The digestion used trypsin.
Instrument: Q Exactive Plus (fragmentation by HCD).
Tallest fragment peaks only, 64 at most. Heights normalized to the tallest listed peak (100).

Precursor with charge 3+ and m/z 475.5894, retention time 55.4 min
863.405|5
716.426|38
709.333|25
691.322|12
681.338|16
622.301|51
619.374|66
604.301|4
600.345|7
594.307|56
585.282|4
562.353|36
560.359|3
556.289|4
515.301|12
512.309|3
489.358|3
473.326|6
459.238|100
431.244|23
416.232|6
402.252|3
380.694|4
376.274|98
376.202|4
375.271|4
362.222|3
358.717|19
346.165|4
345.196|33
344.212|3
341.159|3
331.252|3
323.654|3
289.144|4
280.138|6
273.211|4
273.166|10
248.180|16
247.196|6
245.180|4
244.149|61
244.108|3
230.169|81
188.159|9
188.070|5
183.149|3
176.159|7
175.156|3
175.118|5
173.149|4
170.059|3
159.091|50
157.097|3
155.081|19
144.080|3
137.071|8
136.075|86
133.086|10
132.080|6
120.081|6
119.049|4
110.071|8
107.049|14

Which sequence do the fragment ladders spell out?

At charge 3+, a precursor m/z of 475.5894 gives a neutral mass of 1423.746 Da.

The y series goes from the C-terminus, and its starting value is water plus a proton (19.018):
y1 376.274: +357.256 = K(+229.16)
y2 562.353: +186.079 = W
y3 619.374: +57.021 = G
y4 716.426: +97.052 = P
From the final y ion to the full peptide (MH+): 708.33 = a stretch of undetermined residues

Reading from the N-terminal end, the b series starts at a proton (1.007):
b1 345.196: +344.189 = D with the terminal +229.16
b2 459.238: +114.042 = N
b3 622.301: +163.063 = Y
b4 709.333: +87.032 = S
b6 863.405: +154.072 = a gap (could be G + P, in either order)
Remainder from the last b ion to MH+ minus water: 543.34 = a gap (could be K(+229.16) + W, in either order)

[+229.1629]-DNYSPGWK[+229.1629], calculated mass 1423.750 Da, is the peptide that was matched.

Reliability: 0.99
Peak labels: {"376.274": "y1 +K[+229.1629]", "562.353": "y2 +W", "619.374": "y3 +G", "716.426": "y4 +P", "358.717": "y4²⁺", "345.196": "b1 +[+229.1629]-D", "459.238": "b2 +N", "622.301": "b3 +Y", "709.333": "b4 +S", "863.405": "b6 +PG", "273.166": "y2-NH3²⁺", "691.322": "b4-H2O", "431.244": "a2", "594.307": "a3", "681.338": "a4", "155.081": "int PG", "244.108": "int GW", "341.159": "int PGW", "136.075": "Y immonium", "159.091": "W immonium", "230.169": "whole tag"}